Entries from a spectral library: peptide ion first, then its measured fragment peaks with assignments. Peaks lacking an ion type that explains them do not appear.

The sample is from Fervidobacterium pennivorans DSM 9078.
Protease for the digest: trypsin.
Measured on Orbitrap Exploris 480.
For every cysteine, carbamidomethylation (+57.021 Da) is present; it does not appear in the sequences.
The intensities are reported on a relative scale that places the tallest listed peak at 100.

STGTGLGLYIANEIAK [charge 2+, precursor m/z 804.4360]
```
129.102[60] "y1-H2O"
136.076[100] "Y immonium"
147.112[18] "y1"
189.087[22] "b2"
201.124[29] "y2-NH3"
216.099[22] "int(GTG)"
218.150[26] "y2"
228.098[23] "b3-H2O"
347.157[24] "b4"
386.168[21] "b5-H2O"
499.248[21] "b6-H2O"
574.316[27] "y5"
645.360[52] "y6"
669.353[18] "b8-H2O"
710.382[21] "y14²⁺"
758.443[44] "y7"
1034.595[28] "y9"
1091.601[88] "y10"
1204.703[23] "y11"
1261.708[33] "y12"
```
Reliability: 99%

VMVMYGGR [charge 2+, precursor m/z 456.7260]
```
129.114[5] "R immonium"
136.076[36] "Y immonium"
175.119[20] "y1"
203.122[100] "a2"
231.116[56] "b2"
232.143[4] "y2"
272.136[7] "y3-NH3"
289.163[11] "y3"
330.188[4] "b3"
435.200[10] "y4-NH3"
452.225[38] "y4"
583.265[54] "y5"
665.305[7] "y6-NH3"
682.335[83] "y6"
813.376[23] "y7"
```
Reliability: 99%

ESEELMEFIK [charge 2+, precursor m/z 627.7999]
```
120.081[100] "F immonium"
129.102[47] "y1-H2O"
130.086[24] "y1-NH3"
147.113[48] "y1"
189.087[24] "a2"
199.071[34] "b2-H2O"
217.081[18] "b2"
260.197[21] "y2"
328.113[23] "b3-H2O"
372.177[7] "int(EEL)"
374.175[9] "int(ELM)"
407.266[26] "y3"
408.159[21] "int(MEF)"
457.154[18] "b4-H2O"
518.297[7] "y4-H2O"
521.241[9] "int(LMEF)"
536.308[25] "y4"
667.348[52] "y5"
780.432[40] "y6"
891.466[9] "y7-H2O"
909.473[26] "y7"
1038.518[13] "y8"
1125.545[7] "y9"
```
Reliability: 99%